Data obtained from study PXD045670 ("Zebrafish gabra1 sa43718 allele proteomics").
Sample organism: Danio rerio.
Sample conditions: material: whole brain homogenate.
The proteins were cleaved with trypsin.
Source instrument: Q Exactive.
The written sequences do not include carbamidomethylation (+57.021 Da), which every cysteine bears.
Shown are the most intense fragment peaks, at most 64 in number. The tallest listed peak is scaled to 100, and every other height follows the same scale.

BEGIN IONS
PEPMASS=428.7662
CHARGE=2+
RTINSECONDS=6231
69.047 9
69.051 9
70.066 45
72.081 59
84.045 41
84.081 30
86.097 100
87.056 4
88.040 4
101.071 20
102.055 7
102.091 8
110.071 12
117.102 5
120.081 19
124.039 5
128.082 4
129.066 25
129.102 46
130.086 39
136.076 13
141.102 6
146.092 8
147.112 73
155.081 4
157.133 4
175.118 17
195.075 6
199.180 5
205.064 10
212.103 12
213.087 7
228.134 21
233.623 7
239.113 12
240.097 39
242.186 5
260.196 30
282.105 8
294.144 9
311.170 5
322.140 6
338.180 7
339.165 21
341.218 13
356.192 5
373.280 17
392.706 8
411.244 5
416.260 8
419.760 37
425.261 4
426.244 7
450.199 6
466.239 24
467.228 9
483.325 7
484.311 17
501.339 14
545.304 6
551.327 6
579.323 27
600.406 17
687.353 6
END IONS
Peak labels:
147.112,y1 +K
260.196,y2 +L
373.280,y3 +L
501.339,y4 +Q
600.406,y5 +V
356.192,b3 +QQV
129.102,y1-H2O
130.086,y1-NH3
242.186,y2-H2O
483.325,y4-H2O
484.311,y4-NH3
239.113,b2-H2O
240.097,b2-NH3
338.180,b3-H2O
339.165,b3-NH3
466.239,b4-H2O
467.228,b4-NH3
579.323,b5-H2O
101.071,a1
419.760,precursor-H2O^2
228.134,internal-QV
341.218,internal-VQL
72.081,imm. V
84.045,imm. Q-NH3
84.081,imm. K-NH3
86.097,imm. L/I
Proposed sequence: QQVQLLK, probability 99%
Modifications: none
Calculated mass: 855.5178 Da
Mass error: +0.1 ppm
Share of listed intensity explained: 68%
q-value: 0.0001
Source protein: Aminoacyl tRNA synthase complex-interacting multifunctional protein 1a (aimp1a, Q0P3U2)
Taxon: Danio rerio